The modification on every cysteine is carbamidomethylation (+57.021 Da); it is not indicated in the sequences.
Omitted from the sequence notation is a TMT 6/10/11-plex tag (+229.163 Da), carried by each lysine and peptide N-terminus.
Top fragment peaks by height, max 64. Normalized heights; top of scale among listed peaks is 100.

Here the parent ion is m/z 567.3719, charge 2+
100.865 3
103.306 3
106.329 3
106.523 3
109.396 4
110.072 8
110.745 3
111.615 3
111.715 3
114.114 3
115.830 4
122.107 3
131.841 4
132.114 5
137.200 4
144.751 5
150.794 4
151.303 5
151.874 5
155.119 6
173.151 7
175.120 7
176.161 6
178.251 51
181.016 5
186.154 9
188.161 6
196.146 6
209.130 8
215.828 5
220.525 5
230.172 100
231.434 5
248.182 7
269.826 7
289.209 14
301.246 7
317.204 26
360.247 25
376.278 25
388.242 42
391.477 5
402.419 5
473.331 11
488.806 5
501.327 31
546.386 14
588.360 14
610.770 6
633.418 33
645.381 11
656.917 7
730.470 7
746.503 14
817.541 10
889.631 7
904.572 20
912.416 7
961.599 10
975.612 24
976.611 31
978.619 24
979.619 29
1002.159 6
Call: SAISGLK (99%)
Molecular formula: C45[13C]8H94N10[15N]2O14; Precursor mass error: +6.3 ppm; Backbone bonds with an ion: 6 of 6; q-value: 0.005; From protein: Flagellar hook protein FlgE (Dhaf_4124, B8FTP1); Neutral mass: 1132.729 Da; Stretches of unproven order: none
Peak assignments: 376.278 = y1, 546.386 = y3, 633.418 = y4, 746.503 = y5, 817.541 = y6, 317.204 = b1, 388.242 = b2, 501.327 = b3, 588.360 = b4, 645.381 = b5, 289.209 = a1, 360.247 = a2, 473.331 = a3, 230.172 = whole tag

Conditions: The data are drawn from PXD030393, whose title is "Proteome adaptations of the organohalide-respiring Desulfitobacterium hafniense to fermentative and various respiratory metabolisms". Sample: Desulfitobacterium hafniense DCB-2. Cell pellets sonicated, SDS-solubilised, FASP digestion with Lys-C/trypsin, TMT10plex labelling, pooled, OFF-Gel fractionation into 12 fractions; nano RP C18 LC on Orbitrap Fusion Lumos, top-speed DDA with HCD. Conditions of this sample: strain: DCB-2; material: cells; extract: OFF-Gel peptide fraction; fraction: 12. The digest was prepared with trypsin. Acquisition details: instrument Orbitrap Fusion Lumos, fragmentation HCD.